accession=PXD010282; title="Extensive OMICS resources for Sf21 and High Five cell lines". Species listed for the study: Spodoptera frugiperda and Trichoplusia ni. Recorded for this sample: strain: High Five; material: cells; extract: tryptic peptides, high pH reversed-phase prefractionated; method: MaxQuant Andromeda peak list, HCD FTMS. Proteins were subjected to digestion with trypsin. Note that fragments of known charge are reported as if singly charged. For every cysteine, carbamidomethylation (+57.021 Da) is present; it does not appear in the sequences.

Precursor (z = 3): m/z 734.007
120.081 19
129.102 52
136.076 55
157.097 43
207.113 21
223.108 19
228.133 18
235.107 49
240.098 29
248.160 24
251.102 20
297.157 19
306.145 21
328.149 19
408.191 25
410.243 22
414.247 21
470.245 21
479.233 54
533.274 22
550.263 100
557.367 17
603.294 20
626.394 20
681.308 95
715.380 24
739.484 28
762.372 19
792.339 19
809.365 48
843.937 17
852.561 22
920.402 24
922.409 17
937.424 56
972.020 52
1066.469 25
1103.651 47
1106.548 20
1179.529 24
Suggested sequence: YASPETLCVLEQQMAACTK (0.99)
Chemical formula: C92H150N24O32S3
Explained intensity: 55%
Bond coverage: 11 of 18
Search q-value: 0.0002
Order not fixed by the main ion series: Y1-A2, S3-L7, V9-L10, T18-K19
Matched peaks:
- y5, 550.26
- y6, 681.31
- y8, 937.42
- immonium Y, 136.08
- y4, 479.23
- y1-H2O, 129.10
- b2, 235.11
- y7, 809.37
- y3, 408.19
- y9, 1066.47
- y2, 248.16
- y8-NH3, 920.40
- a2, 207.11
- y7-NH3, 792.34
- b7, 762.37
- internal PET, 328.15
- b8, 922.41